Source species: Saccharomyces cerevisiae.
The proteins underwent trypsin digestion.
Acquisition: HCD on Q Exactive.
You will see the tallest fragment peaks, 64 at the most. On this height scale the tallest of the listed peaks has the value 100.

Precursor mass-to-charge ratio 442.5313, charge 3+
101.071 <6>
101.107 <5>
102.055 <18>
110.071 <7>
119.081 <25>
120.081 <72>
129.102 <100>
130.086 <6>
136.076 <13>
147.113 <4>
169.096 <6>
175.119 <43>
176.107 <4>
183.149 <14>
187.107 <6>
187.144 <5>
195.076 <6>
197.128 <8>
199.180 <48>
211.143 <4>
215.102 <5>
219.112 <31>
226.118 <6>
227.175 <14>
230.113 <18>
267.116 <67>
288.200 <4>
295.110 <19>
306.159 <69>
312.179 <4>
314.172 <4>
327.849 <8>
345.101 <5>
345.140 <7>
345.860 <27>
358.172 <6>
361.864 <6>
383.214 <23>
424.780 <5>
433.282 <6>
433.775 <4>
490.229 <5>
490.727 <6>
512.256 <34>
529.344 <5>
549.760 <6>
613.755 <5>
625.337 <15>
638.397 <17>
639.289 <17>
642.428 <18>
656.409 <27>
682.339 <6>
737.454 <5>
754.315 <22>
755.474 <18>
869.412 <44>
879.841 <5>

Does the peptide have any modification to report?
No, none to report.

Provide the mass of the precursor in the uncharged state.
Computed: 1324.572 Da. Method: (m/z − 1.00728) × 3.

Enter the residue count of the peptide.
11 amino acid residues.

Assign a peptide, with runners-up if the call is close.
* VDDNKDAFDMR (0.99)

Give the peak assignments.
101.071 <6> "?"
101.107 <5> "imm K"
102.055 <18> "?"
110.071 <7> "?"
119.081 <25> "?"
120.081 <72> "imm F"
129.102 <100> "?"
130.086 <6> "?"
136.076 <13> "?"
147.113 <4> "?"
169.096 <6> "?"
175.119 <43> "y1"
176.107 <4> "?"
183.149 <14> "?"
187.107 <6> "a2"
187.144 <5> "?"
195.076 <6> "?"
197.128 <8> "?"
199.180 <48> "?"
211.143 <4> "?"
215.102 <5> "b2"
219.112 <31> "?"
226.118 <6> "?"
227.175 <14> "?"
230.113 <18> "?"
267.116 <67> "?"
288.200 <4> "?"
295.110 <19> "?"
306.159 <69> "y2"
312.179 <4> "?"
314.172 <4> "?"
327.849 <8> "?"
345.101 <5> "int DDN"
345.140 <7> "?"
345.860 <27> "?"
358.172 <6> "int DNK"
361.864 <6> "?"
383.214 <23> "?"
424.780 <5> "?"
433.282 <6> "?"
433.775 <4> "?"
490.229 <5> "?"
490.727 <6> "?"
512.256 <34> "?"
529.344 <5> "?"
549.760 <6> "?"
613.755 <5> "y10^2"
625.337 <15> "?"
638.397 <17> "?"
639.289 <17> "y5"
642.428 <18> "?"
656.409 <27> "?"
682.339 <6> "?"
737.454 <5> "?"
754.315 <22> "y6"
755.474 <18> "?"
869.412 <44> "?"
879.841 <5> "?"

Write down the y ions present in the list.
y1, y2, y5, y6 and y10.

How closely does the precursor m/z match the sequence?
Theoretical m/z = 442.5312, thus error = +0.2 ppm.